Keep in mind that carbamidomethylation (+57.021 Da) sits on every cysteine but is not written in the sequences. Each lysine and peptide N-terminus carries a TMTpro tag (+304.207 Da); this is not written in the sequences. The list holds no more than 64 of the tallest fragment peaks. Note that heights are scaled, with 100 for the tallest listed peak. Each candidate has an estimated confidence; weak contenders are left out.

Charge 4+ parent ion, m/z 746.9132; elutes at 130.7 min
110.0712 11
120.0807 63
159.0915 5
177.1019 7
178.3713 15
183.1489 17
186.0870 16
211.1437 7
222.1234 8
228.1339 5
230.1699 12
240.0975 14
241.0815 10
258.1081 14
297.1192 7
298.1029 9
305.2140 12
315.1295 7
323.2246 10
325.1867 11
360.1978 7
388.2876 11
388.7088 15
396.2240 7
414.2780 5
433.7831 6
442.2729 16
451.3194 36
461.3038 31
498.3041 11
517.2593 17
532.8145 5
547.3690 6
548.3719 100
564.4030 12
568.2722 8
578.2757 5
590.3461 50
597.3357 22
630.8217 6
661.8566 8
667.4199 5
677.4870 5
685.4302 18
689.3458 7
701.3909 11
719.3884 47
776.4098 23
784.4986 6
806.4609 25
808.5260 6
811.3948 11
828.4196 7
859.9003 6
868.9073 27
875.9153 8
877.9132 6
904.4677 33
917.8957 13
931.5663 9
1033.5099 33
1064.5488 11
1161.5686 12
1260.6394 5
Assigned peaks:
- 110.07: H immonium
- 120.08: F immonium
- 183.15: int IP-CO
- 186.09: int GQ
- 211.14: int IP
- 228.13: int QV
- 240.10: int QE-H2O
- 258.11: int QE
- 297.12: int EGQ-H2O
- 305.21: whole tag
- 315.13: int EGQ
- 325.19: int PIN
- 396.22: int PINA
- 451.32: y1
- 461.30: b2
- 548.37: y2
- 568.27: int PINAGD
- 590.35: b3
- 667.42: y3-H2O
- 685.43: y3
- 701.39: y10++
- 719.39: b4
- 776.41: b5
- 784.50: y4
- 806.46: y12++
- 904.47: b6
- 931.57: y5
- 1033.51: b7
- 1161.57: b8
- 1260.64: b9
Putative IDs:
- GVEEGQEQVIPINAGDLFVHPK: 99%
Chemical formula: C122[13C]14H216N30[15N]4O40
Monoisotopic mass: 2983.6264 Da
Protein: Chymotrypsin-like elastase family member 3B (Cela3b, Q9CQ52)
Location: 90-111
Precursor neutral mass: 2983.624 Da

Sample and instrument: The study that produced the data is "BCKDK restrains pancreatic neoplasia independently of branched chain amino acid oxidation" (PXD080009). Sample species: Mus musculus. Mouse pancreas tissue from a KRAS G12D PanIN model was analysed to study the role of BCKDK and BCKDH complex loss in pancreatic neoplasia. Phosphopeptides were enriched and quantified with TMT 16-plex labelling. Recorded for this sample: material: pancreas tissue; extract: phosphopeptide enrichment (Fe-NTA). The enzyme used for digestion was trypsin. These are HCD spectra acquired on Orbitrap Fusion Lumos.